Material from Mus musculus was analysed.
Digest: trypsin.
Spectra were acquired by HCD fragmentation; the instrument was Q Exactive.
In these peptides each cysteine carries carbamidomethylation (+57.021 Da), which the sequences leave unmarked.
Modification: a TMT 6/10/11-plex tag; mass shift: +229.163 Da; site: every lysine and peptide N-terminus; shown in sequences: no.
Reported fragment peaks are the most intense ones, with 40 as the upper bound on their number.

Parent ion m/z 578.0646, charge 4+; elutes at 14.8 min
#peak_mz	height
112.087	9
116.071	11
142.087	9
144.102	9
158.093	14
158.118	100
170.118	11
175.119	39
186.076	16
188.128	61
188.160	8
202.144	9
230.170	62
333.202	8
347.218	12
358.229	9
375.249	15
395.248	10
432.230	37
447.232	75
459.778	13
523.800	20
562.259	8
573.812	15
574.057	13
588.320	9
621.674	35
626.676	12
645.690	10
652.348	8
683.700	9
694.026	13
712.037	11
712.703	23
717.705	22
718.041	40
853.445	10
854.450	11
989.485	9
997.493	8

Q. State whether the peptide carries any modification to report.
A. No, nothing to report.

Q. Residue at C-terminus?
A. It is arginine (R).

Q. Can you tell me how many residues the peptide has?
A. It has 14 residues.

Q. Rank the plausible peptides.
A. {"SDKQEEQSKDANSR": "99%"}

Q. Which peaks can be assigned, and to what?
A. 112.087 [imm(R-NH3)], 158.093 [y(1)-NH3], 175.119 [y(1)], 230.170 [cleaved tag], 395.248 [b(3)^2], 432.230 [b(2)], 447.232 [y(4)], 523.800 [b(5)^2], 562.259 [y(5)], 573.812 [prec-NH3^4], 588.320 [b(6)^2], 621.674 [b(10)^3], 626.676 [y(12)^3], 652.348 [b(7)^2]